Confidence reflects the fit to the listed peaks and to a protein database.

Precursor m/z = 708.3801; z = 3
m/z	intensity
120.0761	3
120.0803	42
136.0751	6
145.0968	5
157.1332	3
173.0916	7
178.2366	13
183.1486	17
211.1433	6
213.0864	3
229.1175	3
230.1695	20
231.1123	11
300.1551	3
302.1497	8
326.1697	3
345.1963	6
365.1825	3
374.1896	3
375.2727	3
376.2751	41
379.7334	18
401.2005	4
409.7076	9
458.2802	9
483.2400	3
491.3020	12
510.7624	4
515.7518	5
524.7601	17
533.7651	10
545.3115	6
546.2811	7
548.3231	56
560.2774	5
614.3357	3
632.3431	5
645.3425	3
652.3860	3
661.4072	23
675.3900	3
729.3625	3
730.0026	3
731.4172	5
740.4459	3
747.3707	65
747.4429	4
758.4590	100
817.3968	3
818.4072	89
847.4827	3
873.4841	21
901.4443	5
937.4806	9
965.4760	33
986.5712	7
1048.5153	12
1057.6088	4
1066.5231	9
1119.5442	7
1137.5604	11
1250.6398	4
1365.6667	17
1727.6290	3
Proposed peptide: [TMT6plex]-DISSDAFTALDPLGDK[TMT6plex]
Conf.: 99%
PTMs: a TMT 6/10/11-plex tag on the N-terminus and a TMT 6/10/11-plex tag on K16 | Elemental formula: C88[13C]8H153N19[15N]2O32 | Calculated monoisotopic mass: 2122.1200 Da | Precursor error: -0.7 ppm | Matched intensity: 82% | Bond coverage: 15 of 15 | Protein: PID domain-containing protein (DAB2, A0ABI8A4X8) | Protein's organism: Felis catus | Order taken from the database: none
Interpreted peaks:
376.2751 y1
491.3020 y2
548.3231 y3
661.4072 y4
758.4590 y5
379.7334 y5^2+
873.4841 y6
986.5712 y7
1057.6088 y8
345.1963 b1
458.2802 b2
545.3115 b3
632.3431 b4
747.3707 b5
818.4072 b6
965.4760 b7
1066.5231 b8
1137.5604 b9
1250.6398 b10
1365.6667 b11
740.4459 y5-H2O
614.3357 b4-H2O
729.3625 b5-H2O
1048.5153 b8-H2O
1119.5442 b9-H2O
937.4806 a7
145.0968 TA-CO internal
173.0916 TA internal
183.1486 PL-CO internal
211.1433 PL internal
213.0864 DP internal
229.1175 LD internal
300.1551 ALD internal
326.1697 LDP internal
401.2005 TALD internal
120.0803 imm(F)
230.1695 whole tag

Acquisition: The sample comes from Felis catus. The sample: material: kidney cortex. Enzyme: trypsin. For these measurements the instrument was Orbitrap Fusion Lumos.